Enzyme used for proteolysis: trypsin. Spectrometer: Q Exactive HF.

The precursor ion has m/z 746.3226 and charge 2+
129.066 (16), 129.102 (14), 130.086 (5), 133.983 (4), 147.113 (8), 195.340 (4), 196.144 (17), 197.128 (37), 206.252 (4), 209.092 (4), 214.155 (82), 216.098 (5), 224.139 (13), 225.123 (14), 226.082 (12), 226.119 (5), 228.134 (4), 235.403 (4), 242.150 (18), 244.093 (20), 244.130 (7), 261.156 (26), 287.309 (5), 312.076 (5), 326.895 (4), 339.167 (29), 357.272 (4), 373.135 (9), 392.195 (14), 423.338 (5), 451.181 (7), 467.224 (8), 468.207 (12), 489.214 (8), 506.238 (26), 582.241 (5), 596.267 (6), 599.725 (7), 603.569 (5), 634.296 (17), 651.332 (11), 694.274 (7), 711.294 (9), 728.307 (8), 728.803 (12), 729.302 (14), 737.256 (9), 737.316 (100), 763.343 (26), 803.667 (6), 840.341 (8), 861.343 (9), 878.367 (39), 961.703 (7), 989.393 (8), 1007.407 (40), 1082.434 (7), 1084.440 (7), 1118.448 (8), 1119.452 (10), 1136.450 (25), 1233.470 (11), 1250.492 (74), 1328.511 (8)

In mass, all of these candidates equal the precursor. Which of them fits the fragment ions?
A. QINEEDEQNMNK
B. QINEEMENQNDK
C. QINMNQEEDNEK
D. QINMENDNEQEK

Which one? A, QINEEDEQNMNK. b and y ions with a match: 12 for A, 6 for B, 4 for C and 4 for D.

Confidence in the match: 0.99
Fragment annotation: 129.102 y1-H2O+ | 130.086 y1-NH3+ | 147.113 y1+ | 214.155 a2+ | 216.098 int NE-CO | 224.139 b2-H2O+ | 225.123 b2-NH3+ | 226.082 int NE-H2O | 228.134 int IN | 242.150 b2+ | 244.093 int NE | 244.130 y2-NH3+ | 261.156 y2+ | 339.167 b3-NH3+ | 373.135 int NEE | 392.195 y3+ | 467.224 b4-H2O+ | 468.207 b4-NH3+ | 489.214 y4-NH3+ | 506.238 y4+ | 596.267 b5-H2O+ | 634.296 y5+ | 711.294 b6-H2O+ | 729.302 b6+ | 737.316 prec-H2O++ | 763.343 y6+ | 840.341 b7-H2O+ | 861.343 y7-NH3+ | 878.367 y7+ | 989.393 y8-H2O+ | 1007.407 y8+ | 1082.434 b9-H2O+ | 1118.448 y9-H2O+ | 1119.452 y9-H2O+ isotope | 1136.450 y9+ | 1233.470 y10-NH3+ | 1250.492 y10+ | 1328.511 b11-NH3+